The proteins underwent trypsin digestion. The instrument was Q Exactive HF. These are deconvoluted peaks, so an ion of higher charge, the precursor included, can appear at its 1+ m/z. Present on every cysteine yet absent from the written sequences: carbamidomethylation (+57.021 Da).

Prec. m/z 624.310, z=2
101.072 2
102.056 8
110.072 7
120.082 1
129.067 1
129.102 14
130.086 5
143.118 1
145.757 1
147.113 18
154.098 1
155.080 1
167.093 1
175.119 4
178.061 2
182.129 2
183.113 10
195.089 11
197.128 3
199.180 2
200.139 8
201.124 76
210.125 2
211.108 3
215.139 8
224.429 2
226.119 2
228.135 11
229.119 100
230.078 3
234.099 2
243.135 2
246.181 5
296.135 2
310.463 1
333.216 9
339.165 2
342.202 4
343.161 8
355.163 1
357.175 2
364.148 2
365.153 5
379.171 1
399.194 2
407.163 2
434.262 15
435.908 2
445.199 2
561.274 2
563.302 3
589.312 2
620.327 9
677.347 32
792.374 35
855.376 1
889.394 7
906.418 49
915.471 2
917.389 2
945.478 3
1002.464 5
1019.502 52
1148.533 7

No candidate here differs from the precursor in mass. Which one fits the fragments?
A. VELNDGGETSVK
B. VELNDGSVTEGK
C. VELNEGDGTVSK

A.

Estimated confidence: very high
Marked peaks: 229.119 (b2), 201.124 (a2), 1019.502 (y10), 906.418 (y9), 792.374 (y8), 677.347 (y7), 147.113 (y1), 434.262 (y4), 129.102 (y1-H2O), 228.135 (internal-LN), 333.216 (y3), 620.327 (y6), 102.056 (imm. E), 215.139 (internal-EL-CO), 343.161 (internal-LND), 200.139 (internal-LN-CO), 889.394 (y9-NH3), 130.086 (y1-NH3), 246.181 (y2), 342.202 (b3), 211.108 (b2-H2O), 230.078 (internal-ND), 563.302 (y5), 339.165 (internal-ELN-H2O), 445.199 (y9-NH3++), 357.175 (internal-ELN), 243.135 (internal-EL)